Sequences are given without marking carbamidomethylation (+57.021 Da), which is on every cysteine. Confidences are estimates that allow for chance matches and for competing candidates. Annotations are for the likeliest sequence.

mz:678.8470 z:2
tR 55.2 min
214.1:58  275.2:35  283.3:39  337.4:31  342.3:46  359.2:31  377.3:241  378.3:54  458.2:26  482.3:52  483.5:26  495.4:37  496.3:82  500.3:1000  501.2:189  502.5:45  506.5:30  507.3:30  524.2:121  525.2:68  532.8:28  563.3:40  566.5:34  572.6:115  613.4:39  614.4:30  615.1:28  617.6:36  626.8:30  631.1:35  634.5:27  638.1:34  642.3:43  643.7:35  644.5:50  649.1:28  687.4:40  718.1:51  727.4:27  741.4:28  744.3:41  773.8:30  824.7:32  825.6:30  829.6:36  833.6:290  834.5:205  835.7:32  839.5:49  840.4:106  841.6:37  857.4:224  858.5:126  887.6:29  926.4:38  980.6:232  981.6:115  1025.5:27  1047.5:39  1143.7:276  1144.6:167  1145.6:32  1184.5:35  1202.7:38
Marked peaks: y5 500.3, y8 833.6, y10 1143.7, b3 377.3, y9 980.6, b7 857.4, y5+i 501.2, y10+i 1144.6, b7+i 858.5, b4 524.2, y9+i 981.6, y10(2+) 572.6, b7-NH3 840.4, a4 496.3, b2 214.1, b3+i 378.3, y5-H2O 482.3, b7-H2O 839.5, b6 744.3, b5 687.4, y6 613.4, b7-NH3+i 841.6, y3 275.2, b3-H2O 359.2, b4-NH3 507.3, b6-NH3 727.4
First choice: NVYFYGIPQGAK
Assignment confidence: 0.90
Modified residues: none
Chemical formula: C65H93N15O17
Theoretical neutral mass: 1355.6874 Da
Error: -5.8 ppm
Share of listed intensity explained: 71%
Termini: one end was not made by the enzyme
Order not shown by the fragments: N1-V2, P8-Q9, G10-K12

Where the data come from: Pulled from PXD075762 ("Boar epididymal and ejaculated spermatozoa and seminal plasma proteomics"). Species: Sus scrofa domesticus. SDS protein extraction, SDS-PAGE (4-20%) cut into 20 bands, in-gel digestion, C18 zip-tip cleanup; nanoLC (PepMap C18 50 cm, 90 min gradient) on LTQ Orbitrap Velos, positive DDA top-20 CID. Recorded for this sample: strain: Pietrain; material: ejaculated spermatozoa; health: mature fertile; fraction: gel band 17; extract: SDS extraction, SDS-PAGE in-gel tryptic digest. Proteolysis: trypsin. Setup: LTQ Orbitrap Velos, CID. MS2 resolution: low (0.5 m/z tolerance).